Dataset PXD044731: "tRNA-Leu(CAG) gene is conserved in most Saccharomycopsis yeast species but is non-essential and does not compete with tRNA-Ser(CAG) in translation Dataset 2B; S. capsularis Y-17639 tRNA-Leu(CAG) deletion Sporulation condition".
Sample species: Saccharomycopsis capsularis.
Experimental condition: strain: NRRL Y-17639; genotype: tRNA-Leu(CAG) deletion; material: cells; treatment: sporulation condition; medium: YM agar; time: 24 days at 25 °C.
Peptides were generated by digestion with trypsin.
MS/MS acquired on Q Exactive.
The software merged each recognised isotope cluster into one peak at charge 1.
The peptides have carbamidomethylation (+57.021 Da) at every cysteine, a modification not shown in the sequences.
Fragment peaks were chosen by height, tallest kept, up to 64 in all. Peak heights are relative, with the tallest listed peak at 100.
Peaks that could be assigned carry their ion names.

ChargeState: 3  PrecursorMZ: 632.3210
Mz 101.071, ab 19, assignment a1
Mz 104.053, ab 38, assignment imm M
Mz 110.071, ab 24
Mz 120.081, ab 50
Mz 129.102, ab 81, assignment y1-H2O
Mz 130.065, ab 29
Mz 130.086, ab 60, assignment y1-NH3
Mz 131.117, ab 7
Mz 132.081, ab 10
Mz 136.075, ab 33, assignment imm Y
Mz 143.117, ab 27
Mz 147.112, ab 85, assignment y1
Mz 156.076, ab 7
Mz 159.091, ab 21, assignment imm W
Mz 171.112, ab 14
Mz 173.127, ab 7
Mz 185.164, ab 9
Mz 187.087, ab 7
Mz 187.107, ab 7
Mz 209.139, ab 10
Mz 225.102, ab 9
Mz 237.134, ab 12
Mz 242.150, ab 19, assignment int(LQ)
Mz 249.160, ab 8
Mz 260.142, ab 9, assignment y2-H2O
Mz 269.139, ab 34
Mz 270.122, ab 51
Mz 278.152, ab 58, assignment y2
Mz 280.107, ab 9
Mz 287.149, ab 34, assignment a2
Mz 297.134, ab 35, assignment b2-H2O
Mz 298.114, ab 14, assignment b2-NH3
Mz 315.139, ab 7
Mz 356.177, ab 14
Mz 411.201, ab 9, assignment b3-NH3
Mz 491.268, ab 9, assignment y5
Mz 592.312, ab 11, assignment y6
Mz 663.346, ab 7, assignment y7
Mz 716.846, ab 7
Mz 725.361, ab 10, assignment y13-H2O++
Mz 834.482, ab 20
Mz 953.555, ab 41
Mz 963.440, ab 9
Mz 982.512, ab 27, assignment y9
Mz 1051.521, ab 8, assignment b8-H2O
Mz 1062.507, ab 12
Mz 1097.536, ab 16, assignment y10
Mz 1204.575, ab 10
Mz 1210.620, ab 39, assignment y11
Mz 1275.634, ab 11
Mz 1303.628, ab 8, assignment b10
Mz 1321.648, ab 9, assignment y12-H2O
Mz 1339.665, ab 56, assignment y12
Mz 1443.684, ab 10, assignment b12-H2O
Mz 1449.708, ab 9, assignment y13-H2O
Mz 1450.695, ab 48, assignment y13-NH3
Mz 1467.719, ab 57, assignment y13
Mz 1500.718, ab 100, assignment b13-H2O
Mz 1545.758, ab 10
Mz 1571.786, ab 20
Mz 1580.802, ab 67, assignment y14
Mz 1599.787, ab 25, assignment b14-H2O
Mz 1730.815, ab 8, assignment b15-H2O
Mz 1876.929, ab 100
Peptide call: QWLQEIDRYATGGVMK (secure, 99%)
Modifications: none
Share of listed intensity explained: 64%
Bonds covered: 11 of 15
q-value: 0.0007
Protein: Rab family GTPase (DASC09_058000, A0AAV5QVB4)
Observed mass: 1893.941 Da
Residues the ladder does not order: Q1-W2, R8-Y9, G12-V14